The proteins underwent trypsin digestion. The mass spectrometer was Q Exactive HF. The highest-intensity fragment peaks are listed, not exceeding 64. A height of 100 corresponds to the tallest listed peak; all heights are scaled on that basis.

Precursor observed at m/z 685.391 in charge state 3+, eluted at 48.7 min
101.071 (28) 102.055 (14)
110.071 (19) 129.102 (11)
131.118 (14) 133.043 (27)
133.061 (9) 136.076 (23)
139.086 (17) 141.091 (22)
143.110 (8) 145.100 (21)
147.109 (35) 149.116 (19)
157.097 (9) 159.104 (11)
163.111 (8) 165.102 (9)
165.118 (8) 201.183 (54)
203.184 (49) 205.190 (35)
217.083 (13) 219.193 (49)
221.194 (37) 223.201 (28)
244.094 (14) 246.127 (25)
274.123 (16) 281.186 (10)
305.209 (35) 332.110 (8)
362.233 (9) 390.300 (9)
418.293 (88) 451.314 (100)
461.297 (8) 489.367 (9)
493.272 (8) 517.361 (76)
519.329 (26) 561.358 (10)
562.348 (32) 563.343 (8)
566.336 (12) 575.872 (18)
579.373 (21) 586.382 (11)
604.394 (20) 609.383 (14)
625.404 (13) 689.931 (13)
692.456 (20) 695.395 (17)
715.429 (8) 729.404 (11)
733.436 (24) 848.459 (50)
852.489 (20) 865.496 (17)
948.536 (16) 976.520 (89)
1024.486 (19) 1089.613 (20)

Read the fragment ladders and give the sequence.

The precursor appears at m/z 685.391 with charge 3+; its neutral mass is 2053.151 Da.

y fragments, read from the C-terminus, starting with one water and one proton (19.018):
y1 451.314: +432.296 = K(+304.21)
y2 579.373: +128.059 = Q
y3 692.456: +113.083 = L/I
y4 852.489: +160.033 = C(+57.02)
What remains between the final y ion and the whole peptide (MH+)? 1201.67 = an unassigned stretch

In the b series, reading runs from the N-terminus and begins at a proton (1.007):
b1 418.293: +417.286 = L/I with the terminal +304.21
b2 517.361: +99.068 = V
b3 604.394: +87.033 = S
b4 733.436: +129.042 = E
b5 848.459: +115.023 = D
b6 976.520: +128.061 = Q

Joining the ladders at b 976.520 and y 852.489: 226.16 = tentatively L/I + L/I

Combined: (+304.21)-LVSEDQ<226.16>C(+57.02)LQK(+304.21). These steps give only the mass of each gap. I and L are not distinguished.

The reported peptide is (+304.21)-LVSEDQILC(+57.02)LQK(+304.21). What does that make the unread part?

IL weighs 226.168, for the gap of 226.16.
Peptide mass: 2053.170 Da (calculated).

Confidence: high, 99%
Fragment ions:
101.071  imm Q
102.055  imm E
133.043  imm C(cam)
217.083  int. SE
244.094  int. DQ
246.127  int. LC(+57.02)-CO
274.123  int. LC(+57.02)
305.209  intact tag
390.300  a1
418.293  b1
451.314  y1
489.367  a2
517.361  b2
561.358  y2-H2O
562.348  y2-NH3
579.373  y2
586.382  b3-H2O
604.394  b3
692.456  y3
715.429  b4-H2O
733.436  b4
848.459  b5
852.489  y4
948.536  y5-NH3
976.520  b6